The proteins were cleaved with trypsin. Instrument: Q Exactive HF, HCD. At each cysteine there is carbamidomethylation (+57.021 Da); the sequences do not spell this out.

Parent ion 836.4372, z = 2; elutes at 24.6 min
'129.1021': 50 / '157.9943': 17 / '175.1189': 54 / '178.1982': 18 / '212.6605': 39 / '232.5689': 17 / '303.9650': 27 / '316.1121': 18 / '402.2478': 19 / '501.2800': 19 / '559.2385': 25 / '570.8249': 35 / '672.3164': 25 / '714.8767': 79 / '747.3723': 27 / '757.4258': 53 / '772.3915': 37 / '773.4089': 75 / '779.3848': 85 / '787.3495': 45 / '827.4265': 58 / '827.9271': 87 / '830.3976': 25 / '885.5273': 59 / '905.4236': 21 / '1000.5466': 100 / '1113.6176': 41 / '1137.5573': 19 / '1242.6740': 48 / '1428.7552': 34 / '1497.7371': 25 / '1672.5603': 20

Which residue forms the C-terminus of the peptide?
R, that is, arginine.

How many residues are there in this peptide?
It has 14 residues.

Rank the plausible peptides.
KDGEEIDKNQINIR
ID confidence: secure, 99%

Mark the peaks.
175.1189: y(1), 402.2478: y(3), 757.4258: y(6), 885.5273: y(7), 1000.5466: y(8), 1113.6176: y(9), 1242.6740: y(10), 1428.7552: y(12), 714.8767: y(12)++, 772.3915: y(13)++, 559.2385: b(5), 672.3164: b(6), 787.3495: b(7), 1497.7371: b(13), 827.4265: precursor-H2O++, 827.9271: precursor-NH3++, 316.1121: int GEE

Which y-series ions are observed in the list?
y1, y3, y6, y7, y8, y9, y10, y12 and y13.